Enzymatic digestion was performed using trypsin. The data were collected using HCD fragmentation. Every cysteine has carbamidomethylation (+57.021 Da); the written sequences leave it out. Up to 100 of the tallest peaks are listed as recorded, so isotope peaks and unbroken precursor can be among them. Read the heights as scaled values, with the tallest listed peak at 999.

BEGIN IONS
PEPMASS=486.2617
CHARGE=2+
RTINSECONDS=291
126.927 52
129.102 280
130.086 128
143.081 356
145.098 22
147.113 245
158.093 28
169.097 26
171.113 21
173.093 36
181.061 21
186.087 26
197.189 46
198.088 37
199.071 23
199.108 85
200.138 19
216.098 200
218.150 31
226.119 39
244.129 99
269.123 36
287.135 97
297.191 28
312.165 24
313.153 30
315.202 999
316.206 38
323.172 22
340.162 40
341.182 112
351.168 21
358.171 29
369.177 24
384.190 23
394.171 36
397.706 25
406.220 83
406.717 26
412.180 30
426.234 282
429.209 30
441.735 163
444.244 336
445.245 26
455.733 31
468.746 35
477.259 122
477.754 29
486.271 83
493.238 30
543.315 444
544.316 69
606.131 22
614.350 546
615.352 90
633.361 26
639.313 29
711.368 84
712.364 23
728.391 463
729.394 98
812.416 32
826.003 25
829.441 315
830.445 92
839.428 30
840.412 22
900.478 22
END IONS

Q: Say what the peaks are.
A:
147.113 y1
218.150 y2
315.202 y3
444.244 y4
543.315 y5
614.350 y6
728.391 y7
829.441 y8
900.478 y9
143.081 b2
244.129 b3
358.171 b4
429.209 b5
129.102 y1-H2O
130.086 y1-NH3
200.138 y2-H2O
297.191 y3-H2O
426.234 y4-H2O
711.368 y7-NH3
812.416 y8-NH3
406.220 y8-H2O++
441.735 y9-H2O++
226.119 b3-H2O
340.162 b4-H2O
412.180 b5-NH3
639.313 b7-H2O
477.259 p-H2O++
145.098 internal AT-CO
158.093 internal NA-CO
169.097 internal PA
171.113 internal AV
173.093 internal AT
186.087 internal NA
198.088 internal TN-H2O
216.098 internal TN
269.123 internal ATN-H2O
287.135 internal ATN
316.206 y3 isotope
445.245 y4 isotope
544.316 y5 isotope
615.352 y6 isotope
729.394 y7 isotope
830.445 y8 isotope

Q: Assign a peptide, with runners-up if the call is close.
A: AATNAVEPAK 99%

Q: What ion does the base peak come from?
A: The ion y3 gives the peak at m/z 315.202; it corresponds to the last 3 residues (PAK), charge 1+.

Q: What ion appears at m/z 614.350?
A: The identity of the m/z 614.350 peak is y6: the last 6 residues (AVEPAK), charge 1+.